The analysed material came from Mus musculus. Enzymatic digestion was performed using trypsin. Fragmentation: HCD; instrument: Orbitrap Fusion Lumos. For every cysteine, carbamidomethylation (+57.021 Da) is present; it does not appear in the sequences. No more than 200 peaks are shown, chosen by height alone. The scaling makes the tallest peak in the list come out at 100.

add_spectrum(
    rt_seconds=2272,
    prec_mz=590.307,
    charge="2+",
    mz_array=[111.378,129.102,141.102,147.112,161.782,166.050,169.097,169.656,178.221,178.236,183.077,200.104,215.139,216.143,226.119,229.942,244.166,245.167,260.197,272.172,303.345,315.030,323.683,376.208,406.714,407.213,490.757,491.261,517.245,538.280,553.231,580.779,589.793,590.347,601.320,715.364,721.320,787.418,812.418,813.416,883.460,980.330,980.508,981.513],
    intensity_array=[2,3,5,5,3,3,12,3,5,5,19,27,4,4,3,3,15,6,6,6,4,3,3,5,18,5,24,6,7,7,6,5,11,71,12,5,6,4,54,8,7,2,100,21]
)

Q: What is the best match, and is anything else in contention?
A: AQPAPNPEDLK
Match confidence: 0.99

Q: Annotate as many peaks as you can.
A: 129.102 y1-H2O+ | 141.102 PA-CO internal | 147.112 y1+ | 169.097 PA internal | 183.077 b2-NH3+ | 200.104 b2+ | 226.119 QP internal | 260.197 y2+ | 406.714 y7++ | 407.213 y7++ iso1 | 490.757 y9++ | 491.261 y9++ iso1 | 601.320 y5+ | 715.364 y6+ | 812.418 y7+ | 813.416 y7+ iso1 | 883.460 y8+ | 980.508 y9+ | 981.513 y9+ iso1

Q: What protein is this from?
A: Alpha-2-macroglobulin (A2M, Q7SIH1, Bos taurus), residues 1256 to 1266.

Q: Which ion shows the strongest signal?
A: The peak at m/z 980.508 belongs to y9+, i.e. the last 9 residues (PAPNPEDLK), charge 1+.

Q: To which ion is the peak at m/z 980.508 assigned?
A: The ion y9+ gives the peak at m/z 980.508; it corresponds to the last 9 residues (PAPNPEDLK), charge 1+.